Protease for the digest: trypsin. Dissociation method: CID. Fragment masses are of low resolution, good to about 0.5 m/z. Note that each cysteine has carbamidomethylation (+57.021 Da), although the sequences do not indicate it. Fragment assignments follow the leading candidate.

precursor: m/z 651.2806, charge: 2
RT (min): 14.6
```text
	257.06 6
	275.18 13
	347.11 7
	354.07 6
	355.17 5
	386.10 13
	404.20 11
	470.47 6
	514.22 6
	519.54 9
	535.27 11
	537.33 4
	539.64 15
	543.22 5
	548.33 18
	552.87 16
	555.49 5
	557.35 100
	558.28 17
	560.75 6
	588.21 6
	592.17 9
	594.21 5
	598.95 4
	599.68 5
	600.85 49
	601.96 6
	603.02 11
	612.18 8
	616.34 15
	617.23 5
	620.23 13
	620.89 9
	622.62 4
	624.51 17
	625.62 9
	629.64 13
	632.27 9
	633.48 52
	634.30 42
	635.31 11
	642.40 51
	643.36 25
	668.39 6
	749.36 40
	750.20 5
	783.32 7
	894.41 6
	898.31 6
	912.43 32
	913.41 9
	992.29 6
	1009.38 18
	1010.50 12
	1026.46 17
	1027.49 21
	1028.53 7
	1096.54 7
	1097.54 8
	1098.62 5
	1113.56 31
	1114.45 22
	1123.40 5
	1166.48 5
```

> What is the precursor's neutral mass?
First m/z − 1.00728, then × 2: 1300.547 Da.

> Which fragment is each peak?
275.18 [y2], 404.20 [y3], 519.54 [y4], 634.30 [y5], 749.36 [y6], 912.43 [y7], 1026.46 [y8], 1113.56 [y9], 557.35 [y9 2+], 600.85 [y10 2+], 668.39 [b6], 783.32 [b7], 898.31 [b8], 1027.49 [b9], 616.34 [y5-H2O], 894.41 [y7-H2O], 1096.54 [y9-NH3], 535.27 [b5-H2O], 1009.38 [b9-H2O or y8-NH3], 642.40 [prec-H2O 2+], 635.31 [y5 iso1], 750.20 [y6 iso1], 913.41 [y7 iso1], 1028.53 [b9 iso1], 1114.45 [y9 iso1]

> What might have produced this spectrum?
1) TSSNYDDDEKK (99%)

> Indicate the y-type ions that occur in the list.
y2, y3, y4, y5, y6, y7, y8, y9 and y10.